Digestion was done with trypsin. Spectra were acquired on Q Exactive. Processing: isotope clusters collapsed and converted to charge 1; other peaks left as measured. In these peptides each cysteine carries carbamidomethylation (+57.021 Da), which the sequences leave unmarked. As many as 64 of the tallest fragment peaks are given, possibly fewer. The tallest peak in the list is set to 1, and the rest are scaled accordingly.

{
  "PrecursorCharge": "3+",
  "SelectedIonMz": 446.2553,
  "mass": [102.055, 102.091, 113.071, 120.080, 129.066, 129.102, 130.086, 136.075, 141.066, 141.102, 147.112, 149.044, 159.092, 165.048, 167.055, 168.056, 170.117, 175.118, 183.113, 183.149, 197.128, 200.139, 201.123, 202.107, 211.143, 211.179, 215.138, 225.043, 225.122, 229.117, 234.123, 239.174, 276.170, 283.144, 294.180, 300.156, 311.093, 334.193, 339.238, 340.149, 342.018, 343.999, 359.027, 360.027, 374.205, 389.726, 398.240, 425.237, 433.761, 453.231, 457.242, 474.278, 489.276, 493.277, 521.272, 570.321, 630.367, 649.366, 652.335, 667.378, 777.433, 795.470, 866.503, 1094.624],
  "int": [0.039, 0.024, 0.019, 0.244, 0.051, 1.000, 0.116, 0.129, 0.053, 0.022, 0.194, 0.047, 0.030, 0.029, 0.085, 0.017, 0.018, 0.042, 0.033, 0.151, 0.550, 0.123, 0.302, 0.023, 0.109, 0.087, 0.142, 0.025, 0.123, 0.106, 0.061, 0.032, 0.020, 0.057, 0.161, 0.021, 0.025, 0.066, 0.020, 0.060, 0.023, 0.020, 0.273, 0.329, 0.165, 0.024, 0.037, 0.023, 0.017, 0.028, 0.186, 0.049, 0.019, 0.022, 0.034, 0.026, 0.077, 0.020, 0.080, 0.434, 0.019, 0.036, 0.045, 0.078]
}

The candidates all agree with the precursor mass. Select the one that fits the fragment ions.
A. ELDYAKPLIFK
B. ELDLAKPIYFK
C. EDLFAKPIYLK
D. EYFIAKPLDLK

B

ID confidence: high
Assignments:
m/z 102.055: a1
m/z 120.080: Imm-F
m/z 129.102: y1-H2O
m/z 130.086: y1-NH3
m/z 136.075: Imm-Y
m/z 147.112: y1
m/z 215.138: a2
m/z 225.122: b2-H2O
m/z 276.170: y2-H2O
m/z 294.180: y2
m/z 300.156: int. DLA
m/z 334.193: y5 2+
m/z 339.238: int. KPI
m/z 340.149: b3-H2O
m/z 374.205: int. PIY
m/z 389.726: y6-NH3 2+
m/z 398.240: y6 2+
m/z 433.761: y7 2+
m/z 453.231: b4-H2O
m/z 457.242: y3
m/z 521.272: int. PIYF
m/z 570.321: y4
m/z 667.378: y5
m/z 795.470: y6
m/z 866.503: y7
m/z 1094.624: y9